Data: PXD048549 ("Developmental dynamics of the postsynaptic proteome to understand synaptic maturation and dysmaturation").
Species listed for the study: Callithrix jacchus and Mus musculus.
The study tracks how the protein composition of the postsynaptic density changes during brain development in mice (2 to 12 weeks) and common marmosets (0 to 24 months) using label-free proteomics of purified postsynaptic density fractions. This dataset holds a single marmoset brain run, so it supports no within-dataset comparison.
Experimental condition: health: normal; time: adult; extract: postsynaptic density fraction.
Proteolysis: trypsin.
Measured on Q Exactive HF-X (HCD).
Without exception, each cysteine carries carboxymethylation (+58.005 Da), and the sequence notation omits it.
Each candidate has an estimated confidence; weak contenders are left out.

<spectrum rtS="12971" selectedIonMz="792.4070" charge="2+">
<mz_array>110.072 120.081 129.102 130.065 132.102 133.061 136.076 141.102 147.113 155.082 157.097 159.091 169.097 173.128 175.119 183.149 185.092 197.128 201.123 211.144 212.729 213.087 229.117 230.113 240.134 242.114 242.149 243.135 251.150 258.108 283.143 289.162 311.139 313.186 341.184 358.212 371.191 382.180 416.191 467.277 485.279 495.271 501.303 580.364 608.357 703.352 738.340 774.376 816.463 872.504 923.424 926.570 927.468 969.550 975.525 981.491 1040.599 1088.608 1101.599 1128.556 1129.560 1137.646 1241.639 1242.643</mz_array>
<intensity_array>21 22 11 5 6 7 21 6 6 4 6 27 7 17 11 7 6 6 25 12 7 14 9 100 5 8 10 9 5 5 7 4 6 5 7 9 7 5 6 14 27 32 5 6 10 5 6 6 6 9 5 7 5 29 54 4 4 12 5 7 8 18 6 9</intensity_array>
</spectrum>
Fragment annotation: y1 133.06, y2 230.11, y3 416.19, b2 229.12, b8 927.47, y2-NH3 213.09, a2 201.12, immonium W 159.09
Rank 1: VELSEQQLQLWPN [likely, 75%]
Precursor neutral mass: 1582.799 Da